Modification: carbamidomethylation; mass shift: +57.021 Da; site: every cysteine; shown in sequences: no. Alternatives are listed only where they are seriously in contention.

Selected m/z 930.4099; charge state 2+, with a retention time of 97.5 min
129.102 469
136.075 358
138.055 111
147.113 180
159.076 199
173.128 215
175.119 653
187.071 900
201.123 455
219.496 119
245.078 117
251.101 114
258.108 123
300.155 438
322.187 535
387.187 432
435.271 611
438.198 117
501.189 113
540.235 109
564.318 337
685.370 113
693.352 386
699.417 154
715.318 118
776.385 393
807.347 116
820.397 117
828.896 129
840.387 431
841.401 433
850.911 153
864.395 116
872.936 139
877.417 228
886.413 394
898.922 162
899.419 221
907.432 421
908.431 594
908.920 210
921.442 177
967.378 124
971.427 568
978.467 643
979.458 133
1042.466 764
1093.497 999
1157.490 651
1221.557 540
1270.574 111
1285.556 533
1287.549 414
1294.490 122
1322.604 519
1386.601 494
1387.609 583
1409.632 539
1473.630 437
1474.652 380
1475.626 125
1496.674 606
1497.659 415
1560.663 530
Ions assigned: 159.076 [a(2)]; 173.128 [int(IS-CO)]; 175.119 [y(1)]; 187.071 [b(2)]; 201.123 [int(IS)]; 300.155 [b(3)]; 322.187 [y(2)]; 387.187 [b(4)]; 435.271 [y(3)]; 564.318 [y(4)]; 693.352 [y(5)]; 840.387 [y(6)]; 907.432 [y(7)-CH4SO]; 971.427 [y(7)]; 978.467 [y(8)-CH4SO]; 1042.466 [y(8)]; 1093.497 [y(9)-CH4SO]; 1157.490 [y(9)]; 1221.557 [y(10)-CH4SO]; 1285.556 [y(10)]; 1322.604 [y(11)-CH4SO]; 1386.601 [y(11)]; 1387.609 [y(11)+i]; 1409.632 [y(12)-CH4SO]; 1473.630 [y(12)]; 1496.674 [y(13)-CH4SO]; 1560.663 [y(13)]
First choice: GEISSTQDAMM[Oxidation]EEIFR
Confidence: 95%
PTMs: oxidation on M11
Precursor mass error: -1.3 ppm
Protein: Bleomycin hydrolase (Blmh, Q8R016)
Organism: Mus musculus
Precursor neutral mass: 1858.805 Da

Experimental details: The sample is from Mus musculus. Sample details: material: whole brain; genotype: microglia-specific Grb2 knockout (Cx3cr1-Cre Grb2 fl/fl); health: hydrocephalus. Cleavage enzyme: trypsin. How were the spectra acquired? On Q Exactive Plus, using HCD.